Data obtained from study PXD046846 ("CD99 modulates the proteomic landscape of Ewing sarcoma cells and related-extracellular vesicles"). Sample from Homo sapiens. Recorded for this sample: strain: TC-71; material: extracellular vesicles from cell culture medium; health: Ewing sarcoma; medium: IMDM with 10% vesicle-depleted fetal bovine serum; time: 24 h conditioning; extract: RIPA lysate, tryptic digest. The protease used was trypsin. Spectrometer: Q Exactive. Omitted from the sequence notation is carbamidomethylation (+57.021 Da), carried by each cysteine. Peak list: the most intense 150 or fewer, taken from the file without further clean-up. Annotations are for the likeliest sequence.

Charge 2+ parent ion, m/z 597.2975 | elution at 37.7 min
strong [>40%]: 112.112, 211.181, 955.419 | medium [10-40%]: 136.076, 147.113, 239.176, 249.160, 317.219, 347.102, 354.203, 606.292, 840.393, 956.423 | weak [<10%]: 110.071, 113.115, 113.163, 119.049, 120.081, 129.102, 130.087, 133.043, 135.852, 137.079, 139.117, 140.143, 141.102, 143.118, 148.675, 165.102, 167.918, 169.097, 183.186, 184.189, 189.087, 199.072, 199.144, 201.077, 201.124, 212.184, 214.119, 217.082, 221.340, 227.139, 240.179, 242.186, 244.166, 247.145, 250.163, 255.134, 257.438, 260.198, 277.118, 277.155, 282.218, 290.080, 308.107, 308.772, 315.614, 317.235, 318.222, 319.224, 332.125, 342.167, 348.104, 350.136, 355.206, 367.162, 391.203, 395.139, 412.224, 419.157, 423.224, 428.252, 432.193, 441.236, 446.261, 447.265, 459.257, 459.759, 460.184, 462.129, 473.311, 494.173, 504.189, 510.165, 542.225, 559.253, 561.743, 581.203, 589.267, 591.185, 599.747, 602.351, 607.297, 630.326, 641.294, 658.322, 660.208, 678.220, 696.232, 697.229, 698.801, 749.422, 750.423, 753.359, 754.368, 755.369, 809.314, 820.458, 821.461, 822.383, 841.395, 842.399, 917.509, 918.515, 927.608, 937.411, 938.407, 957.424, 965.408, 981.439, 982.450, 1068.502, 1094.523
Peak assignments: y(1) +K 147.113 | y(2) +L 260.198 | y(3) +G 317.219 | y(4) +E 446.261 | y(5) +C 606.292 | y(6) +F 753.359 | y(7) +S 840.393 | y(8) +D 955.419 | y(9) +L 1068.502 | b(2) +[+26.0157]-VL 239.176 | b(3) +D 354.203 | b(4) +S 441.236 | y(1)-H2O 129.102 | y(1)-NH3 130.087 | y(2)-H2O 242.186 | y(4)-H2O 428.252 | y(5)-NH3 589.267 | y(7)-H2O 822.383 | y(8)-H2O 937.411 | b(4)-H2O 423.224 | a(2) 211.181 | int(CE) 290.080 | int(FC) 308.107 | int(DSF-H2O) 332.125 | int(CEG) 347.102 | int(DSF) 350.136 | int(SFC) 395.139 | int(CEGL) 460.184 | int(FCEG) 494.173 | int(DSFC) 510.165 | immonium F 120.081 | immonium C(cam) 133.043 | a(2) isotope 212.184 | b(2) isotope 240.179 | y(3) isotope 318.222 | y(3) 2nd isotope 319.224 | int(CEG) isotope 348.104 | b(3) isotope 355.206 | y(4) isotope 447.265 | y(5) isotope 607.297 | y(6) isotope 754.368 | y(6) 2nd isotope 755.369 | y(7) isotope 841.395 | y(7) 2nd isotope 842.399 | y(8)-H2O isotope 938.407 | y(8) isotope 956.423 | y(8) 2nd isotope 957.424
Best candidate: [+26.0157]-VLDSFCEGLK 85%
Mods: an acetaldehyde adduct on the N-terminus
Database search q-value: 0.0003
Protein match: Hemoglobin fetal subunit beta (P02081)
Protein positions: 66-75
Species: Bos taurus
Neutral mass: 1192.580 Da
Stretches of unproven order: none